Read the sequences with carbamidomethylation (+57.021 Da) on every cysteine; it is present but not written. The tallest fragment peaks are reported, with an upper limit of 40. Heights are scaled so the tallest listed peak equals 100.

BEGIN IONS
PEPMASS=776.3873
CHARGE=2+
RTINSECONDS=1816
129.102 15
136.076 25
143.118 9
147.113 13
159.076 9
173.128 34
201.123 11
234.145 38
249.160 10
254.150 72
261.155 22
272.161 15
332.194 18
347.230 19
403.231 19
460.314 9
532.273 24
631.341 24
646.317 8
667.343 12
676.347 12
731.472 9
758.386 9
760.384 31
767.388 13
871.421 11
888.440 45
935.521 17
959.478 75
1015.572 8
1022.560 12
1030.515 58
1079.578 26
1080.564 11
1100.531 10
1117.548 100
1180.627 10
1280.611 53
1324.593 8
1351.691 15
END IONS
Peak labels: {"y1 +K": 147.11, "y3 +GG": 261.16, "y4 +A": 332.19, "y5 +A": 403.23, "y6 +E": 532.27, "y7 +V": 631.34, "y8 +E": 760.38, "y9 +Q": 888.44, "y10 +A": 959.48, "y11 +A": 1030.52, "y12 +S": 1117.55, "y13 +Y": 1280.61, "b2 +GT": 159.08, "b3 +I": 272.16, "y1-H2O": 129.10, "y9-NH3": 871.42, "y12-NH3": 1100.53, "b3-H2O": 254.15, "b7-H2O": 646.32, "precursor-H2O++": 767.39, "imm(Y)": 136.08}
Ranked matches:
1. GTIYSAAQEVEAAGGK - 99%
Calculated mass: 1550.7577 Da; Explained intensity: 70%; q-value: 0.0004; Observed mass: 1550.760 Da; Cleavage: one end was not made by the enzyme

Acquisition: The specimen is from Scophthalmus maximus. Conditions of this sample: material: liver lipid droplets; time: 48 hours post-injection; treatment: PBS injection (control). The proteins were cleaved with trypsin. Data were collected with HCD fragmentation on Q Exactive HF.